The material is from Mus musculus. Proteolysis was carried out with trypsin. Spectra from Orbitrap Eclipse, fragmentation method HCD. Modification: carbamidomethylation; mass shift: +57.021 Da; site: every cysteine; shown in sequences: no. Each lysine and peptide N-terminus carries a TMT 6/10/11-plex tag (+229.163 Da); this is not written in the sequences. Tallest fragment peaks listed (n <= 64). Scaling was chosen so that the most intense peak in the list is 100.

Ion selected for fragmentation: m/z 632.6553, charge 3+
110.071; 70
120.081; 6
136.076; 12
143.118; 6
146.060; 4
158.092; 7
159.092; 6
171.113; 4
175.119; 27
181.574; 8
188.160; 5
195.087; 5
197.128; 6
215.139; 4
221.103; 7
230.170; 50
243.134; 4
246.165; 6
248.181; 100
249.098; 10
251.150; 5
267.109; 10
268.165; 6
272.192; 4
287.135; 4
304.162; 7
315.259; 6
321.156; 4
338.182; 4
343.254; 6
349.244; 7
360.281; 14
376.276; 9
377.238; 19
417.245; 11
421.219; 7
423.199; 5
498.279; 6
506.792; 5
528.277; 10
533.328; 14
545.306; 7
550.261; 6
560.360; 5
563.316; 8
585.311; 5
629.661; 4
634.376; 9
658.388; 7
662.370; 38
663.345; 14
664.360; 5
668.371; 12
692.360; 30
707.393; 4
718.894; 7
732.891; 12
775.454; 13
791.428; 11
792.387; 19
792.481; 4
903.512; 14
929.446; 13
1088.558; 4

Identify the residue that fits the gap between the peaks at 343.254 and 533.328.
Observed 190.074, residue mass 190.074, matched to tryptophan (W) with oxidation to kynurenine.

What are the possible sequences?
LW(+3.99)ELQHEIEM(+15.99)YR (confidence 90%)

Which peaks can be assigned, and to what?
y1 at 175.119, y2 at 338.182, b1 at 343.254, b2 at 533.328, b3 at 662.370, b4 at 775.454, b5 at 903.512, b7^2+ at 585.311, y1-17 at 158.092, y2-17 at 321.156, y3-64 at 421.219, y4-64 at 550.261, y5-64 at 663.345, y6-64 at 792.387, y7-64 at 929.446, a1 at 315.259, a3 at 634.376, Imm-H at 110.071, Imm-Y at 136.076, Imm-W at 159.092, cleaved tag at 230.170

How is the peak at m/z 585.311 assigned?
m/z 585.311 corresponds to b7^2+, i.e. the first 7 residues (LWELQHE), charge 2+.

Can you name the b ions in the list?
b1, b2, b3, b4, b5 and b7.

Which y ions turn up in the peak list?
y1 and y2.